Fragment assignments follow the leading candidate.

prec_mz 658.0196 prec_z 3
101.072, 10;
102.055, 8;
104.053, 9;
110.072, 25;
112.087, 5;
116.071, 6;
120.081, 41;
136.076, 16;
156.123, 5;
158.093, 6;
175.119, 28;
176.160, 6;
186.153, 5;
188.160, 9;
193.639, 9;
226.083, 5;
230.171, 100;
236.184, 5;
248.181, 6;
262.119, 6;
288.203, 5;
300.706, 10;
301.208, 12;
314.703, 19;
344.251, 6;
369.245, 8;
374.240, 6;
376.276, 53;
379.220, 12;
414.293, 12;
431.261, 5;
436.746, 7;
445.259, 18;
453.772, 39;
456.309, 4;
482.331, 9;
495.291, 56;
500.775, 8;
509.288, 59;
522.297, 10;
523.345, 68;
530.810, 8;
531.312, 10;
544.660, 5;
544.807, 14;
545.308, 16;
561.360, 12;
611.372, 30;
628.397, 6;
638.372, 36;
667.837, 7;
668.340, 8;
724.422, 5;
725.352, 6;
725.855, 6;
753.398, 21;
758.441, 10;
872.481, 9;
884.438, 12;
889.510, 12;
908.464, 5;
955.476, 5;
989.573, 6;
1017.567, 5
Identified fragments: 101.072 is imm. Q, 102.055 is imm. E, 104.053 is imm. M, 112.087 is imm. R-NH3, 120.081 is imm. F, 193.639 is b1^2, 230.171 is intact tag, 262.119 is int FN, 314.703 is b3^2, 376.276 is y1, 436.746 is b5-NH3^2, 445.259 is b5^2, 482.331 is b2-NH3, 500.775 is b6-NH3^2, 509.288 is b6^2, 523.345 is y2, 544.807 is b7^2, 545.308 is b7^2 isotope, 611.372 is b3-NH3, 628.397 is b3, 638.372 is y3, 667.837 is b9^2, 668.340 is b9^2 isotope, 725.352 is b10^2, 725.855 is b10^2 isotope, 753.398 is y4, 758.441 is b4-NH3, 872.481 is b5-NH3, 884.438 is y5, 889.510 is b5, 955.476 is y6, 989.573 is a6, 1017.567 is b6
Call: [+229.1629]-RLEFNQAMDDFK[+229.1629] - 0.99
Modifications: a TMT 6/10/11-plex tag on the N-terminus and a TMT 6/10/11-plex tag on K12; Formula: C82[13C]8H140N20[15N]2O25S; Monoisotopic mass: 1971.0290 Da; Matched intensity: 64%; Backbone bonds with an ion: 9 of 11; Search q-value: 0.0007; Neutral mass: 1971.037 Da; Stretches of unproven order: L2-E3, F4-N5

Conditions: Species: Mus musculus. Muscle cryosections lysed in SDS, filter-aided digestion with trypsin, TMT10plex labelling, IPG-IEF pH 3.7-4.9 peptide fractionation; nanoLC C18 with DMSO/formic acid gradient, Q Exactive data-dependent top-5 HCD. Sample details: strain: C57BL/6 background; material: tibialis anterior muscle; health: mixed: healthy and Duchenne muscular dystrophy models; time: 16 weeks of age; multiplexed genotypes: wild type, mdx, mdx52 (3 mice each); fraction: IEF fraction 55. Enzyme used for proteolysis: trypsin. MS/MS on Q Exactive, fragmentation by HCD.